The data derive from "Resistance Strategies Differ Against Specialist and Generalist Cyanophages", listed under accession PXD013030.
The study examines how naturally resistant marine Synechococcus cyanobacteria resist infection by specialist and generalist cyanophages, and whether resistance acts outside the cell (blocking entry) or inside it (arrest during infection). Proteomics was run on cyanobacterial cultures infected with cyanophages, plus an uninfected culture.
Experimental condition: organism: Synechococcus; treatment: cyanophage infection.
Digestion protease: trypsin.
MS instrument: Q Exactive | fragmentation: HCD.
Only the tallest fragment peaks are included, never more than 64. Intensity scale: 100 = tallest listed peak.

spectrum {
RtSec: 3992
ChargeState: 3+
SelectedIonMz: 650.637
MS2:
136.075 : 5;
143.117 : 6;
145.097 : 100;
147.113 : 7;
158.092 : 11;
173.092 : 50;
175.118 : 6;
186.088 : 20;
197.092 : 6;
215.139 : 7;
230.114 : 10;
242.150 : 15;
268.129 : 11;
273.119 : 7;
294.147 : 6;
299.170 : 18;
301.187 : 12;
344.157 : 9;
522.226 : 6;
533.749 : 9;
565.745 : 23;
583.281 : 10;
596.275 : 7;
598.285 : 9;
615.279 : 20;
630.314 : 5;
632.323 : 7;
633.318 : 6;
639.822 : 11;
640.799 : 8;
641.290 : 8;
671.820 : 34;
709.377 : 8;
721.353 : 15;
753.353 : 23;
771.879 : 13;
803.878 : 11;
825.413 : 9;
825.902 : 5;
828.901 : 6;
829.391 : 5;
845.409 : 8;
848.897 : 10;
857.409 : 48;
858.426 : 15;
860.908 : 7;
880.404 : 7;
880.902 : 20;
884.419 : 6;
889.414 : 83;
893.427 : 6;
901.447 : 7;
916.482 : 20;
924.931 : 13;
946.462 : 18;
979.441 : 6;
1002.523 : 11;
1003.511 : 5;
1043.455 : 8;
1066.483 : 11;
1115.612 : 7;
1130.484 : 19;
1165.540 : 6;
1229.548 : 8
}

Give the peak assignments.
136.08,imm(Y)
145.10,a2
147.11,y1
173.09,b2
230.11,b3
273.12,int. GNT
294.15,y2
344.16,b4
522.23,y9^2
533.75,y10-CH4SO^2
565.75,y10^2
583.28,y11-CH4SO^2
596.28,y5
615.28,y11^2
639.82,y12-CH4SO^2
671.82,y12^2
721.35,b7
753.35,y13^2
771.88,y14-CH4SO^2
803.88,y14^2
828.90,y15-CH4SO^2
857.41,y16-CH4SO^2
860.91,y15^2
880.40,y16-H2O^2
880.90,y16-NH3^2
889.41,y16^2
924.93,y17^2
946.46,b10-H2O
1043.46,y9
1066.48,y10-CH4SO
1130.48,y10
1229.55,y11

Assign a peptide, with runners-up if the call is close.
TAGNTYLVSGKDM[Oxidation]SSQM[Oxidation]K
Confidence: 99%
Also possible: none

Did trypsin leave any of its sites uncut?
The peptide has 1, after K11.

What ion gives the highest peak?
That peak, m/z 145.097, is a2: the first 2 residues (TA), charge 1+, minus CO.

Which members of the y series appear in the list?
y1, y2, y5, y9, y10, y11, y12, y13, y14, y15, y16 and y17.